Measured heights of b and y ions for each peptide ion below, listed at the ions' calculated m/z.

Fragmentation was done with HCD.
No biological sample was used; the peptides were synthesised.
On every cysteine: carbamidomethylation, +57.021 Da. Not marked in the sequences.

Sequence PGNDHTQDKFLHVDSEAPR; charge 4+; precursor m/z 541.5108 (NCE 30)
155.081 = 10 b(2);
175.119 = 5 y(1);
261.109 = 9 b(5)²⁺;
311.633 = 12 b(6)²⁺;
343.209 = 11 y(3);
384.151 = 12 b(4);
455.723 = 21 y(8)²⁺;
464.221 = 36 b(12)³⁺;
497.244 = 50 b(13)³⁺;
521.210 = 13 b(5);
535.587 = 33 b(14)³⁺;
548.278 = 24 y(14)³⁺;
559.283 = 33 y(5);
593.964 = 20 y(15)³⁺;
631.290 = 14 b(17)³⁺;
649.846 = 14 y(11)²⁺;
670.321 = 21 y(17)³⁺;
674.310 = 78 y(6);
689.328 = 100 y(18)³⁺;
695.829 = 16 b(12)²⁺;
707.360 = 17 y(12)²⁺;
771.389 = 9 y(13)²⁺;
773.379 = 35 y(7);
910.438 = 11 y(8)

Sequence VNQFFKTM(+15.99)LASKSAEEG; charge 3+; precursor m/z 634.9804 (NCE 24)
205.082 = 9 y(2);
214.119 = 49 b(2);
334.124 = 2 y(3);
342.177 = 31 b(3);
489.246 = 11 b(4);
492.194 = 2 y(5);
506.750 = 5 b(8)²⁺;
563.292 = 5 b(9)²⁺;
570.266 = 4 y(11)²⁺;
598.810 = 3 b(10)²⁺;
620.289 = 7 y(6);
636.314 = 4 b(5);
707.321 = 29 y(7);
707.848 = 68 y(13)²⁺;
749.890 = 5 b(13)²⁺;
778.358 = 22 y(8);
781.382 = 100 y(14)²⁺;
785.408 = 2 b(14)²⁺;
845.411 = 88 y(15)²⁺;
849.930 = 10 b(15)²⁺;
865.457 = 5 b(7);
891.442 = 13 y(9);
902.433 = 27 y(16)²⁺;
914.451 = 3 b(16)²⁺;
1012.492 = 2 b(8);
1139.525 = 4 y(11)

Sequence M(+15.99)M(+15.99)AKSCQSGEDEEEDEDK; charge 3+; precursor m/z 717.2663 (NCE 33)
147.113 = 17 y(1);
262.140 = 33 y(2);
295.078 = 43 b(2);
366.115 = 15 b(3);
391.182 = 13 y(3);
435.169 = 12 b(7)²⁺;
478.685 = 14 b(8)²⁺;
506.209 = 36 y(4);
629.231 = 13 b(11)²⁺;
635.252 = 69 y(5);
741.273 = 15 b(6);
764.294 = 63 y(6);
869.331 = 21 b(7);
892.842 = 22 y(15)²⁺;
893.337 = 51 y(7);
928.360 = 55 y(16)²⁺;
1008.364 = 100 y(8);
1137.407 = 34 y(9);
1194.428 = 85 y(10);
1281.460 = 64 y(11)

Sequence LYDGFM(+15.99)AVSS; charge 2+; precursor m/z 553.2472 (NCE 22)
106.050 = 35 y(1);
193.082 = 100 y(2);
277.155 = 19 b(2);
292.150 = 3 y(3);
363.187 = 3 y(4);
392.182 = 6 b(3);
510.223 = 4 y(5);
596.271 = 4 b(5);
743.307 = 7 b(6);
814.344 = 27 b(7);
829.340 = 3 y(8);
913.412 = 39 b(8);
1000.444 = 5 b(9)

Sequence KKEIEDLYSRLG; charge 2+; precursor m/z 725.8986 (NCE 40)
189.123 = 6 y(2);
257.197 = 19 b(2);
345.224 = 10 y(3);
386.240 = 12 b(3);
432.257 = 19 y(4);
499.324 = 4 b(4);
595.320 = 23 y(5);
628.366 = 1 b(5);
661.851 = 2 y(11)²⁺;
708.404 = 100 y(6);
743.393 = 3 b(6);
823.431 = 37 y(7);
856.477 = 1 b(7);
952.473 = 43 y(8);
1065.557 = 43 y(9);
1194.600 = 46 y(10);
1322.695 = 9 y(11)

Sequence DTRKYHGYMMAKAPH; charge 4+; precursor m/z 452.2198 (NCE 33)
156.077 = 100 y(1);
217.082 = 16 b(2);
226.634 = 4 y(4)²⁺;
253.130 = 26 y(2);
262.153 = 2 y(5)²⁺;
324.167 = 11 y(3);
327.673 = 1 y(6)²⁺;
332.674 = 1 b(5)²⁺;
373.183 = 1 b(3);
381.513 = 4 y(10)³⁺;
393.193 = 4 y(7)²⁺;
401.204 = 9 b(6)²⁺;
429.714 = 5 b(7)²⁺;
501.278 = 2 b(4);
503.236 = 6 y(9)²⁺;
511.246 = 17 b(8)²⁺;
518.583 = 2 b(13)³⁺;
523.299 = 9 y(5);
550.934 = 2 b(14)³⁺;
564.282 = 19 y(14)³⁺;
571.765 = 3 y(10)²⁺;
576.766 = 25 b(9)²⁺;
642.287 = 7 b(10)²⁺;
654.339 = 2 y(6);
664.341 = 2 b(5);
677.805 = 4 b(11)²⁺

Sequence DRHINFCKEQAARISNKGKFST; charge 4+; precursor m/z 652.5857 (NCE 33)
120.066 = 41 y(1);
207.098 = 35 y(2);
272.135 = 16 b(2);
318.664 = 100 b(5)²⁺;
392.198 = 31 b(6)²⁺;
409.194 = 51 b(3);
472.214 = 12 b(7)²⁺;
482.261 = 16 y(4);
522.278 = 38 b(4);
536.261 = 15 b(8)²⁺;
539.282 = 14 y(5);
555.641 = 12 y(15)³⁺;
600.783 = 33 b(9)²⁺;
608.984 = 13 y(16)³⁺;
636.321 = 65 b(5);
640.359 = 21 y(12)²⁺;
658.007 = 20 y(17)³⁺;
667.377 = 11 y(6);
690.353 = 42 b(17)³⁺;
696.021 = 19 y(18)³⁺;
704.389 = 35 y(13)²⁺;
752.059 = 29 b(19)³⁺;
768.910 = 92 y(14)²⁺;
779.402 = 11 y(20)³⁺;
783.390 = 37 b(6);
801.082 = 18 b(20)³⁺;
832.958 = 44 y(15)²⁺;
868.452 = 14 y(8);
912.973 = 28 y(16)²⁺;
943.420 = 23 b(7);
986.507 = 13 y(17)²⁺;
1035.026 = 17 b(17)²⁺

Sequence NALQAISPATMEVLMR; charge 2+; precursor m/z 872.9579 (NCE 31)
175.119 = 6 y(1);
186.087 = 18 b(2);
299.171 = 31 b(3);
306.159 = 2 y(2);
419.243 = 3 y(3);
427.230 = 7 b(4);
498.267 = 21 b(5);
518.312 = 5 y(4);
524.270 = 2 y(9)²⁺;
567.786 = 1 y(10)²⁺;
611.351 = 3 b(6);
647.354 = 2 y(5);
698.383 = 1 b(7);
778.395 = 3 y(6);
879.443 = 4 y(7);
950.480 = 3 y(8);
1047.533 = 66 y(9);
1134.565 = 100 y(10);
1247.649 = 46 y(11);
1318.686 = 46 y(12);
1446.744 = 23 y(13);
1559.828 = 1 y(14)

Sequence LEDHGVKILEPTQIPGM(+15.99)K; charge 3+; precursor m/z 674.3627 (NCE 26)
147.113 = 7 y(1);
243.134 = 15 b(2);
294.148 = 2 y(2);
345.186 = 1 y(6)²⁺;
351.170 = 4 y(3);
358.161 = 2 b(3);
390.206 = 1 b(7)²⁺;
444.236 = 100 y(8)²⁺;
446.748 = 18 b(8)²⁺;
448.222 = 77 y(4);
495.220 = 7 b(4);
503.290 = 22 b(9)²⁺;
508.758 = 2 y(9)²⁺;
552.241 = 4 b(5);
561.307 = 16 y(5);
567.811 = 74 b(10)²⁺;
616.338 = 12 b(11)²⁺;
651.310 = 26 b(6);
666.862 = 13 b(12)²⁺;
685.889 = 2 y(12)²⁺;
689.365 = 10 y(6);
730.891 = 19 b(13)²⁺;
735.423 = 2 y(13)²⁺;
763.934 = 11 y(14)²⁺;
779.405 = 17 b(7);
787.433 = 32 b(14)²⁺;
790.413 = 15 y(7);
832.464 = 8 y(15)²⁺;
864.470 = 2 b(16)²⁺;
887.466 = 93 y(8);
889.977 = 13 y(16)²⁺;
892.489 = 18 b(8);
937.988 = 4 b(17)²⁺;
954.498 = 4 y(17)²⁺;
1005.573 = 17 b(9);
1016.508 = 14 y(9);
1129.592 = 5 y(10);
1134.615 = 45 b(10)